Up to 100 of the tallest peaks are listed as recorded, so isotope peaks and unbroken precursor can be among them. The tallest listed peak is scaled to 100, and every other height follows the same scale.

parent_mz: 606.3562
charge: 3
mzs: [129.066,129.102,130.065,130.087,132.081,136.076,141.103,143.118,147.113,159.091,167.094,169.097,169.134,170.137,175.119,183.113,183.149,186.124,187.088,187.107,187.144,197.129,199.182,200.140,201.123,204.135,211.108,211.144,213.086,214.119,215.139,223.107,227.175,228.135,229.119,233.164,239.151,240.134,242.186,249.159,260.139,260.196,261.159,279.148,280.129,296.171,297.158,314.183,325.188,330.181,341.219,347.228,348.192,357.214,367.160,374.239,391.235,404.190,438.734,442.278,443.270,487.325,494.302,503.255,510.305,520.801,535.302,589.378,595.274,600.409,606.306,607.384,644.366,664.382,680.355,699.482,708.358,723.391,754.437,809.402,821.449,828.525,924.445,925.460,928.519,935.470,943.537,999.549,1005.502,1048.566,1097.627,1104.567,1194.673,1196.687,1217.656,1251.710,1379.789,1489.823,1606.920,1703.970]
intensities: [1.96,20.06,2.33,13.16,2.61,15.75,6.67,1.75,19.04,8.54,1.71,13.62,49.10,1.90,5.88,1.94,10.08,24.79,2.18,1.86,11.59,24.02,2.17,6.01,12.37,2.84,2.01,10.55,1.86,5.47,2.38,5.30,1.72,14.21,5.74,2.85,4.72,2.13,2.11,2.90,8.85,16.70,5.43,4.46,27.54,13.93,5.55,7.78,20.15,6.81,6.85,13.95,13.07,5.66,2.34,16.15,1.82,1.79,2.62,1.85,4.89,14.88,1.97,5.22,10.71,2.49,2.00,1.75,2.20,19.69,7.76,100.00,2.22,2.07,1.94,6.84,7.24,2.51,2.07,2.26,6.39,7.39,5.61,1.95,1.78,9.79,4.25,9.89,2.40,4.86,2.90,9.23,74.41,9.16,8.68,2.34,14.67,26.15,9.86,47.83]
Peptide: IPVQK[+57.0215]PGPDEVLINIK
Reliability: 70%
Next best: n/a
Measured neutral mass: 1816.047 Da
Labelled peaks: 129.102 = y1-H2O+, 130.087 = y1-NH3+, 147.113 = y1+, 183.149 = a2+, 211.144 = b2+, 242.186 = y2-H2O+, 260.196 = y2+, 325.188 = internal PVQ, 341.219 = internal LIN, 357.214 = y3-NH3+, 367.160 = internal PGPD, 374.239 = y3+, 487.325 = y4+, 510.305 = internal PVQK[+57.0215], 520.801 = y9++, 595.274 = internal PGPDEV, 600.409 = y5+, 664.382 = internal PVQK[+57.0215]PG, 699.482 = y6+, 754.437 = y13++, 828.525 = y7+, 943.537 = y8+, 1097.627 = y10+, 1194.673 = y11+, 1217.656 = b11+, 1379.789 = y12+, 1489.823 = y13-H2O+, 1606.920 = y14+, 1703.970 = y15+

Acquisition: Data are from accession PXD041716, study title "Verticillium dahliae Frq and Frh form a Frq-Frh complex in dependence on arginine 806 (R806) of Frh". Organism(s): Verticillium dahliae JR2. Sample conditions: strain: JR2; material: mycelium; medium: simulated xylem medium; time: 2 days; extract: GFP pull-down eluate. The protease used was trypsin. The mass spectrometer was Q Exactive HF. Where isotope peaks gave a fragment's charge, it was converted to its singly charged m/z.